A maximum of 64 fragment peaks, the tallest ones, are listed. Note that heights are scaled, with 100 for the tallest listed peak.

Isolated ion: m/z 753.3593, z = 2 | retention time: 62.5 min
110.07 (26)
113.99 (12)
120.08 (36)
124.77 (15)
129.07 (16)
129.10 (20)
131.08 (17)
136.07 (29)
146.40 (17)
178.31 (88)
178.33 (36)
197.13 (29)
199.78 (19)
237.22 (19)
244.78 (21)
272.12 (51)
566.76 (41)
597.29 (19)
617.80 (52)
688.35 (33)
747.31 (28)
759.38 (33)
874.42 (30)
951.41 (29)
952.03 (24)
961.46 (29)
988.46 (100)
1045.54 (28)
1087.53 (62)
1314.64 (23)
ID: GDVFVNDAFGTAHR
Est. probability: 0.90
Mods: none
Chemical formula: C66H96N20O21
Precursor error: -1.2 ppm
Cleavages seen: 6 of 13
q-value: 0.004
Termini: one end was not made by the enzyme
Matched peaks: 988.46 is y9+, 1087.53 is y10+, 617.80 is y11++, 272.12 is b3+, 120.08 is Imm-F, 759.38 is y7+, 688.35 is y6+, 874.42 is y8+, 110.07 is Imm-H

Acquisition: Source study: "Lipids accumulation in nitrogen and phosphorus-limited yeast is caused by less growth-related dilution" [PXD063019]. Organisms in this study: Yarrowia lipolytica and Rhodotorula toruloides. Sample details: strain: IFO0880; material: cells; method: label-free data-dependent acquisition, Orbitrap Fusion Lumos. Protease used: trypsin. Fragmentation technique: HCD.